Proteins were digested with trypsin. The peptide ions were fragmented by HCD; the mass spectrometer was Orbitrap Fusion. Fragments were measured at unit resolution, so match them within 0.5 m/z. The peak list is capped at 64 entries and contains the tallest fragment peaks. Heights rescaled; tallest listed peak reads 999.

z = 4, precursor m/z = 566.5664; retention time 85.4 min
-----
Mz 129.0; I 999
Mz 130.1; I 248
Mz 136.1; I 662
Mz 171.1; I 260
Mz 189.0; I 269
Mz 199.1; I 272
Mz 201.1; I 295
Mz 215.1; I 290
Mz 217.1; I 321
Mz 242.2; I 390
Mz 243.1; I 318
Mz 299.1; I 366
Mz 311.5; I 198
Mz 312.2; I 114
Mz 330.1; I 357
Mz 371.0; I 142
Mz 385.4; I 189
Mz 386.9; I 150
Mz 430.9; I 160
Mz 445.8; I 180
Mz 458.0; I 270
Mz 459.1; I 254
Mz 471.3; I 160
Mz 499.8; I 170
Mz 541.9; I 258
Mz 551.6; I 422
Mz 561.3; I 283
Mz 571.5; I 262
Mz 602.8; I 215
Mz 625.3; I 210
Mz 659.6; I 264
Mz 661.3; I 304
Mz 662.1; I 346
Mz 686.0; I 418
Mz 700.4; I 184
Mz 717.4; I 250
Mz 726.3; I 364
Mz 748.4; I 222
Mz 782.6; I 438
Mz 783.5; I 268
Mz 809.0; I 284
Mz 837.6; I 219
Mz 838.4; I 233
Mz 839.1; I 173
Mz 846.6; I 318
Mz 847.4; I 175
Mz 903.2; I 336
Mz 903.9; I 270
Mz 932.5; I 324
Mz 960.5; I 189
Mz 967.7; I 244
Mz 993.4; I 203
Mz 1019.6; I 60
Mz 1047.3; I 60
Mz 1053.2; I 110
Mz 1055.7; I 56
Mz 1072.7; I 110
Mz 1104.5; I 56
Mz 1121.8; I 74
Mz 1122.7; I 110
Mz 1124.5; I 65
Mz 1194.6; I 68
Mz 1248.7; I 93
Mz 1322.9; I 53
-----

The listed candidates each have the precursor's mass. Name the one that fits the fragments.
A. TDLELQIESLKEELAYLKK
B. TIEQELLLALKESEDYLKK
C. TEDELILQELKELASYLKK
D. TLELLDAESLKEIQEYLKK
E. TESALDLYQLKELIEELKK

A: TDLELQIESLKEELAYLKK.

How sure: 0.99
Matched peaks: 129.0 [y1-H2O]; 136.1 [immonium Y]; 189.0 [a2]; 199.1 [b2-H2O]; 217.1 [b2]; 312.2 [b3-H2O or y5++]; 330.1 [b3]; 551.6 [y4]; 561.3 [y9++]; 661.3 [y11++]; 700.4 [b6 or b12++]; 726.3 [y12++]; 782.6 [y13++]; 837.6 [y14-H2O++]; 846.6 [y14++]; 903.2 [y15++]; 967.7 [y16++]; 993.4 [y8]; 1072.7 [y18-H2O++]; 1121.8 [y9]; 1124.5 [b10-H2O]